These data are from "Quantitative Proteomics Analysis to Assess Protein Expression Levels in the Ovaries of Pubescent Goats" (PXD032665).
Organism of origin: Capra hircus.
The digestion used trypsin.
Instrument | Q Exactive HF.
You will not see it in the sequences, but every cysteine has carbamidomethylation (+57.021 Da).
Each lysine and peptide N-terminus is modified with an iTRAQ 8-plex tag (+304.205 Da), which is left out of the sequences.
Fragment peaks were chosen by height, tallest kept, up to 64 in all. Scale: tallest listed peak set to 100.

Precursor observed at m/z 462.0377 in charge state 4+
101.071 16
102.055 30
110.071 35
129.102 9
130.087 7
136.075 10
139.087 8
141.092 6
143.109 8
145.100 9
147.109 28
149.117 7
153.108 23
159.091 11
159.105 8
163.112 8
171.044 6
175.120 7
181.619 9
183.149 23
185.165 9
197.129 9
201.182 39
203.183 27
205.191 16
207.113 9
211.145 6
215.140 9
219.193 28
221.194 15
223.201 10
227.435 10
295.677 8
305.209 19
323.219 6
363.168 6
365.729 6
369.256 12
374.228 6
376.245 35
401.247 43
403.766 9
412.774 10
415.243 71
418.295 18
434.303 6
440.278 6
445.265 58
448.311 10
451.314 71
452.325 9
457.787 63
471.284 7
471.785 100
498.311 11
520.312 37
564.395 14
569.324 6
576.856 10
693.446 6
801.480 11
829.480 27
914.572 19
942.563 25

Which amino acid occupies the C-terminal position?
That is lysine (K).

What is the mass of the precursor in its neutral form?
The calculation (m/z − 1.00728) × 4 returns 1844.122 Da.

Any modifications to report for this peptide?
No reportable modification.

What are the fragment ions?
ion	m/z
E immonium	102.055
b2++	295.677
cleaved tag	305.209
y4++	403.766
b5++	415.243
y1+	451.314
p-NH3++++	457.787
b6++	471.785
b7++	520.312
y2+	564.395
b8++	576.856
y3+	693.446
a5+	801.480
b5+	829.480
a6+	914.572
b6+	942.563

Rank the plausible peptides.
ERPAAIPIEIK - 0.98